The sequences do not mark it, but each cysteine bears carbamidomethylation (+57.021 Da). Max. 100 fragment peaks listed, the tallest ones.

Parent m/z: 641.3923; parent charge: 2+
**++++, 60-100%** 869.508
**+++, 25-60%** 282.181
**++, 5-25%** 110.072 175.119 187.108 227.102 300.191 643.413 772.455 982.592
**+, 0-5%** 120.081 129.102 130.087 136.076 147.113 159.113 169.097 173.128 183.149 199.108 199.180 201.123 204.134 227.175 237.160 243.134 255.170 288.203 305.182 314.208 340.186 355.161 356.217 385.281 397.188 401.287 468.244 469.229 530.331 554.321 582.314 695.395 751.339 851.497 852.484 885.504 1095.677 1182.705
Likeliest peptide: VSILPELELLR (near certain)
Molecular formula: C59H104N14O17; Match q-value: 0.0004; Residues the ladder does not order: none
Interpreted peaks: 159.113: a2, 169.097: b2-H2O, 173.128: internal SI-CO, 175.119: y1, 187.108: b2, 199.108: internal PE-CO, 199.180: internal IL-CO, 201.123: internal SI, 227.102: internal PE, 227.175: internal IL, 243.134: internal EL, 282.181: b3-H2O, 288.203: y2, 300.191: b3, 314.208: internal SIL, 340.186: internal LPE, 356.217: internal LEL, 401.287: y3, 469.229: internal PELE, 530.331: y4, 582.314: internal PELEL, 643.413: y5, 695.395: internal PELELL, 772.455: y6, 851.497: y7-H2O, 852.484: y7-NH3, 869.508: y7, 982.592: y8, 1095.677: y9, 1182.705: y10

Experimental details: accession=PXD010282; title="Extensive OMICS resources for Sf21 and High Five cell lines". Organisms in this study: Spodoptera frugiperda and Trichoplusia ni. Conditions of this sample: strain: Sf21; material: cells; extract: tryptic peptides, high pH reversed-phase prefractionated; method: MaxQuant Andromeda peak list, HCD FTMS. The proteins had been digested by trypsin. Multiply charged fragments may be listed at their singly charged m/z, since the data were charge-deconvoluted.